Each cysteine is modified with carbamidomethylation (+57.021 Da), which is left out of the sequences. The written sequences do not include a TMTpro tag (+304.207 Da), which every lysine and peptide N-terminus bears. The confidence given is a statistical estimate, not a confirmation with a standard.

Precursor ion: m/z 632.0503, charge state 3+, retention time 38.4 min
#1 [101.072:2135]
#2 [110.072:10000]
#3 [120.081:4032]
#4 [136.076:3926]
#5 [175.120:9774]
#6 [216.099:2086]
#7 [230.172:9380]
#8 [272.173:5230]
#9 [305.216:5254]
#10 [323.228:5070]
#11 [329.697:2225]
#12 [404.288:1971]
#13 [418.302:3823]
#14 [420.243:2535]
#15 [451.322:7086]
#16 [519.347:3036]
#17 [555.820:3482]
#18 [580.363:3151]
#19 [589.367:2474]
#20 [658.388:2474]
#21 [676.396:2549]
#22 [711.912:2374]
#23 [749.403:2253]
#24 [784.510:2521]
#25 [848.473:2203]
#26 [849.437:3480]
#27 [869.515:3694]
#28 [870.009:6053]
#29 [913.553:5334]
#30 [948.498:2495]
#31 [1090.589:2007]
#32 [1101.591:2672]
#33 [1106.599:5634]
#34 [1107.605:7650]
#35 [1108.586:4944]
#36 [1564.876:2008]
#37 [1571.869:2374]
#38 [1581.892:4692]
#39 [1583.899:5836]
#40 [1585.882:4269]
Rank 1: KEDELQAALLR
Estimated confidence: 99%
Alternative assignments: -
PTMs: only the fixed ones
Formula: C71[13C]14H146N18[15N]4O25
Monoisotopic mass: 1893.1181 Da
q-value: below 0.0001
Observed mass: 1893.129 Da
Interpreted peaks: 175.120 (y1) | 784.510 (y7) | 913.553 (y8) | 555.820 (b4++) | 676.396 (b6++) | 711.912 (b7++) | 101.072 (Q immonium) | 305.216 (tag ion)

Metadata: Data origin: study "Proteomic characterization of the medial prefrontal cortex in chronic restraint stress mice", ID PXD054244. The sample was sourced from Mus musculus. Sample details: material: medial prefrontal cortex. Proteins were digested with trypsin. Source instrument: Orbitrap Fusion Lumos.